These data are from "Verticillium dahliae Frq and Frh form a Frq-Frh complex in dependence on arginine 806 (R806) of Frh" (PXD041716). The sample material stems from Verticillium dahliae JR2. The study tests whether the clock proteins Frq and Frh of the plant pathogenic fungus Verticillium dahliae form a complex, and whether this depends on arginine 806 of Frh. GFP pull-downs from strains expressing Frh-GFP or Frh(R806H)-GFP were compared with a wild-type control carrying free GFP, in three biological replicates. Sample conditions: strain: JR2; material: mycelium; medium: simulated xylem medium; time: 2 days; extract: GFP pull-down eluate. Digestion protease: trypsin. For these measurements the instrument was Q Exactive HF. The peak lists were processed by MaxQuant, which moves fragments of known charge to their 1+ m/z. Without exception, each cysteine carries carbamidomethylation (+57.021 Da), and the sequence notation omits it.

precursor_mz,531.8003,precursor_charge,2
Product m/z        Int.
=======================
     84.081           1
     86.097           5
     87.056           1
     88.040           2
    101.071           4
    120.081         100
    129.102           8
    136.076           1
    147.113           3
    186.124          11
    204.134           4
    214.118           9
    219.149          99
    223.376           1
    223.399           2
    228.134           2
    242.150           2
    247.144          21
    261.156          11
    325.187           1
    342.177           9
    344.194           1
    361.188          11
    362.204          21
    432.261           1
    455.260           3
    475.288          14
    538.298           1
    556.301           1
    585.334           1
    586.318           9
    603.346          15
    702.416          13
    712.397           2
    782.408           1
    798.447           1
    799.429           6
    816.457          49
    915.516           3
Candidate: FVNVQLTGGK, probability 99%
Calculated monoisotopic mass: 1061.5869 Da
Mass error: -0.8 ppm
Intensity explained: 96%
Backbone bonds with an ion: 8 of 9
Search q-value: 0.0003
Protein match: 40S ribosomal protein S30 (BJF96_g3801, A0AA45ANM9)
Order taken from the database: F1-V2
Assigned peaks: F immonium at 120.08, a2 at 219.15, y8 at 816.46, b2 at 247.14, y4 at 362.20, y6 at 603.35, y5 at 475.29, y7 at 702.42, y2-H2O at 186.12, y3 at 261.16, b3 at 361.19, internal VN at 214.12, y6-NH3 at 586.32, internal NVQ at 342.18, y1-H2O at 129.10, y8-NH3 at 799.43, L/I immonium at 86.10, Q immonium at 101.07, y2 at 204.13, internal NVQL at 455.26, y1 at 147.11, internal VQ at 228.13, internal QL at 242.15, K-NH3 immonium at 84.08, y6-H2O at 585.33, y8-H2O at 798.45, y4-H2O at 344.19, N immonium at 87.06